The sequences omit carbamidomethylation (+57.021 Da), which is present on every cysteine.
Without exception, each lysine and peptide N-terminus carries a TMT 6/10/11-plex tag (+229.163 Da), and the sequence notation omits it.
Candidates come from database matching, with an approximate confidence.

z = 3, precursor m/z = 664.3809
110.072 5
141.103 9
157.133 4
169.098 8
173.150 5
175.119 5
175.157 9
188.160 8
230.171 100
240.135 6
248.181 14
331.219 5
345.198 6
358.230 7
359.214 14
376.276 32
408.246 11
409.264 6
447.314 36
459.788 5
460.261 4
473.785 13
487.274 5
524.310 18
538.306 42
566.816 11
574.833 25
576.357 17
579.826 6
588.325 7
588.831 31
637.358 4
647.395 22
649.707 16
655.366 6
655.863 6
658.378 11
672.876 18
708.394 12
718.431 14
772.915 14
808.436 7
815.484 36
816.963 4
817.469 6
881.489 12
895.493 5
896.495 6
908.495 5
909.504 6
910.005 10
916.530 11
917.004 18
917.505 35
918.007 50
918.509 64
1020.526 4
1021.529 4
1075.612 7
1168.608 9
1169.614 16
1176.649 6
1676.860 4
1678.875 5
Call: ETKEETPAAEAK
Probability: 0.99
Calculated mass: 1990.1191 Da
Share of listed intensity explained: 55%
Bond coverage: 11 of 11
Species: Oreochromis niloticus
Precursor neutral mass: 1990.121 Da
Marked peaks:
110.072 5 none
141.103 9 int. PA-CO
157.133 4 none
169.098 8 int. PA
173.150 5 none
175.119 5 none
175.157 9 none
188.160 8 none
230.171 100 cleaved tag
240.135 6 int. PAA
248.181 14 none
331.219 5 a1
345.198 6 none
358.230 7 none
359.214 14 b1
376.276 32 y1
408.246 11 y6(2+)
409.264 6 b3(2+)
447.314 36 y2
459.788 5 none
460.261 4 b2
473.785 13 b4(2+)
487.274 5 none
524.310 18 none
538.306 42 b5(2+)
566.816 11 none
574.833 25 none
576.357 17 y3
579.826 6 b6-H2O(2+)
588.325 7 none
588.831 31 b6(2+)
637.358 4 b7(2+)
647.395 22 y4
649.707 16 none
655.366 6 none
655.863 6 none
658.378 11 precursor-H2O(3+)
672.876 18 b8(2+)
708.394 12 b9(2+)
718.431 14 y5
772.915 14 b10(2+)
808.436 7 b11(2+)
815.484 36 y6
816.963 4 y11(2+)
817.469 6 y11(2+) M+1
881.489 12 none
895.493 5 none
896.495 6 none
908.495 5 none
909.504 6 none
910.005 10 none
916.530 11 y7
917.004 18 none
917.505 35 none
918.007 50 none
918.509 64 none
1020.526 4 none
1021.529 4 none
1075.612 7 b5
1168.608 9 none
1169.614 16 none
1176.649 6 b6
1676.860 4 none
1678.875 5 none

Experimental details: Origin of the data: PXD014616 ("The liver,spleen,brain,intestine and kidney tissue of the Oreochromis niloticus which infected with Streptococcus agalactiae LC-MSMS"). The analysed material came from Oreochromis niloticus niloticus. Sample details: fraction: 5. Proteolysis: trypsin. How were the spectra acquired? On Q Exactive, using HCD.